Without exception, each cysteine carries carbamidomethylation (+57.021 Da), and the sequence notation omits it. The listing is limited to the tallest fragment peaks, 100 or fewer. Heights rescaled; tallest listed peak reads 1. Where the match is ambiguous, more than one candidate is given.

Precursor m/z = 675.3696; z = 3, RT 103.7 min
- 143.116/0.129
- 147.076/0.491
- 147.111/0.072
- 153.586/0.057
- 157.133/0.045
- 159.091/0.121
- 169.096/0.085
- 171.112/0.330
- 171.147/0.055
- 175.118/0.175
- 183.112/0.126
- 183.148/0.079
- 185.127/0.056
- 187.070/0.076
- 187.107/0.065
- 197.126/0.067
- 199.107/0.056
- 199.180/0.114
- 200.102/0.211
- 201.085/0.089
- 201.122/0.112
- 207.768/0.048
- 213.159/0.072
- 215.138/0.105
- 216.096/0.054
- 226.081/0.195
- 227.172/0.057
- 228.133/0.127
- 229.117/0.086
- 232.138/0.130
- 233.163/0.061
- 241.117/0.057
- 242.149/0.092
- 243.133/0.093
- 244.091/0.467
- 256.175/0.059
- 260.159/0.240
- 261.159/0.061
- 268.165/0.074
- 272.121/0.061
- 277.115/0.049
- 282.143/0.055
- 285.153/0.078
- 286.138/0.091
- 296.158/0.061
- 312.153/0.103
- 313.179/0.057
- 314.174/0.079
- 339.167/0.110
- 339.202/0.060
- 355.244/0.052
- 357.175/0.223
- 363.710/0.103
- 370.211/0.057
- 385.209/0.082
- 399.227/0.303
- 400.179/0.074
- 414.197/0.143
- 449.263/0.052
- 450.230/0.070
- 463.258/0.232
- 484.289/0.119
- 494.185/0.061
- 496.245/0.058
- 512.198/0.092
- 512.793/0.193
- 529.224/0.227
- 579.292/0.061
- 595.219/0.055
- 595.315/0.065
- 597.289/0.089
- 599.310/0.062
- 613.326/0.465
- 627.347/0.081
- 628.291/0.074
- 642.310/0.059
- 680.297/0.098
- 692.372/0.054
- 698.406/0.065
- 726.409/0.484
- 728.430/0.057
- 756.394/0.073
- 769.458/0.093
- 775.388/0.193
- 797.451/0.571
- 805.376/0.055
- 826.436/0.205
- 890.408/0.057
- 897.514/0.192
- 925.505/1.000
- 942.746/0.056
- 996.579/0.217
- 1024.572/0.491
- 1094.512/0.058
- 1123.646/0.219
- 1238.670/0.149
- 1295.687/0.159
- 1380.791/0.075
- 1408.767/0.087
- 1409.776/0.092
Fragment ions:
y2 +GA 147.076
y3 +I 260.159
b2 +VR 256.175
b3 +V 355.244
b4 +E 484.289
b5 +E 613.326
b6 +L 726.409
b6^2 363.710
b7 +A 797.451
b7^2 399.227
b8 +Q 925.505
b8^2 463.258
b9 +V 1024.572
b9^2 512.793
b10 +V 1123.646
b11 +D 1238.670
b12 +G 1295.687
b13 +L 1408.767
b15^2 +NE 826.436
y3-H2O 242.149
y6-NH3 599.310
b5-H2O 595.315
a7 769.458
a8 897.514
a9 996.579
GL-CO internal 143.116
LA-CO internal 157.133
GL internal 171.112
LA internal 185.127
II-CO internal 199.180
AQ internal 200.102
VE-CO internal 201.122
EL-CO internal 215.138
NE-CO internal 216.096
NE-H2O internal 226.081
II internal 227.172
QV internal 228.133
VE internal 229.117
EL internal 243.133
NE internal 244.091
VDG internal 272.121
GLN internal 285.153
DGL internal 286.138
LNE-H2O internal 339.167
LNE internal 357.175
VDGL internal 385.209
DGLN internal 400.179
GLNE internal 414.197
b13 13C 1409.776
Candidate: VRVEELAQVVDGLNEIIGA, firm
Modified residues: none
Calculated mass: 2023.0950 Da
Precursor mass error: -3.9 ppm
Bond coverage: 15 of 18
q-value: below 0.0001
Protein match: mRNA interferase (NITMOv2_0790, A0A0K2G8G0)
Residues: 94-112
Measured neutral mass: 2023.087 Da
Residues whose order the peaks leave open: V1-R2, N14-E15, G18-A19

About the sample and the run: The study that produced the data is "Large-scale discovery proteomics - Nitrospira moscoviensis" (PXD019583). The sample was taken from Nitrospira moscoviensis. Peptides were produced with trypsin as the protease. MS instrument: Q Exactive.